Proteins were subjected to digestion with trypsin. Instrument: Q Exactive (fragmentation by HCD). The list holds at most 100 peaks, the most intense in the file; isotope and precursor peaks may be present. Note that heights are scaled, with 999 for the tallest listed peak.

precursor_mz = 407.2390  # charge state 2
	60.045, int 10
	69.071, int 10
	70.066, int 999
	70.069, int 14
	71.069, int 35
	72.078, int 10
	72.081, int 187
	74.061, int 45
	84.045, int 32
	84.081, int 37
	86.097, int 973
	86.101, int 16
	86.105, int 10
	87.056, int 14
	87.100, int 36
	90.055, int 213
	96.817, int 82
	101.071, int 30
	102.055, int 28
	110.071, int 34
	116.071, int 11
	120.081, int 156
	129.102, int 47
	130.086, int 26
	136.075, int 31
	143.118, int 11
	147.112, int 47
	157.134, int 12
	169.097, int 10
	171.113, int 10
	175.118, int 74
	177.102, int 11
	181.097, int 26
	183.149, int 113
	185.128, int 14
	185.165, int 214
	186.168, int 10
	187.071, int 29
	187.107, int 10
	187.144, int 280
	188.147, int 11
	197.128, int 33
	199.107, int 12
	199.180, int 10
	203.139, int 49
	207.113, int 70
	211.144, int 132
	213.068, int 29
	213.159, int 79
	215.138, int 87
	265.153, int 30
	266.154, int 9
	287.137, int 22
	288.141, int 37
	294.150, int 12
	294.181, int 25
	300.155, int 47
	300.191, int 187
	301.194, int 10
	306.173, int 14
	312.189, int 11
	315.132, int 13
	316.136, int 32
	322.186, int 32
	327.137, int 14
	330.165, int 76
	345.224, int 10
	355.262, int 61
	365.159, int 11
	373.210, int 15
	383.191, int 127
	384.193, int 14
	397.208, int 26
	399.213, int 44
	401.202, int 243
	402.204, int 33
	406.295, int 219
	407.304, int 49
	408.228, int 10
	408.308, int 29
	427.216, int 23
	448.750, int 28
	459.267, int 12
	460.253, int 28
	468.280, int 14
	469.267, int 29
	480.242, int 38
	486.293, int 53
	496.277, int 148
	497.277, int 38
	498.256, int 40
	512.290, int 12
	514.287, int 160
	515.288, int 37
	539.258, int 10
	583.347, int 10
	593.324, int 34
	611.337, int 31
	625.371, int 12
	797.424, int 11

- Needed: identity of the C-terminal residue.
  Residue: alanine (A).

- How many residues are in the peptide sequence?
  The peptide has 8 residues.

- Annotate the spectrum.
  70.066: immonium P
86.097: immonium L/I
187.144: a2
401.202: b4
90.055: y1
300.191: y3
514.287: b5
496.277: b5-H2O
211.144: int(LP)
383.191: b4-H2O
183.149: int(LP-CO)
215.138: b2
330.165: b3
486.293: a5
203.139: y2
300.155: int(IDA)
74.061: a1
497.277: b5-H2O+i
515.288: b5+i
71.069: immonium P+i
593.324: b6-H2O
197.128: b2-H2O
402.204: b4+i
611.337: b6
187.071: int(DA)
397.208: int(DALP)
373.210: a4
384.193: b4-H2O+i
185.128: y2-H2O
188.147: a2+i
301.194: y3+i
583.347: a6

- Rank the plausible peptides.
  TIDALPLA [0.99]

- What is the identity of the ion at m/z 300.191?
  The peak at m/z 300.191 belongs to y3, i.e. the last 3 residues (PLA), charge 1+.

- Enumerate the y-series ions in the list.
  y1, y2 and y3.

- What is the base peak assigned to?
  m/z 70.066 corresponds to immonium P, i.e. the immonium ion of proline.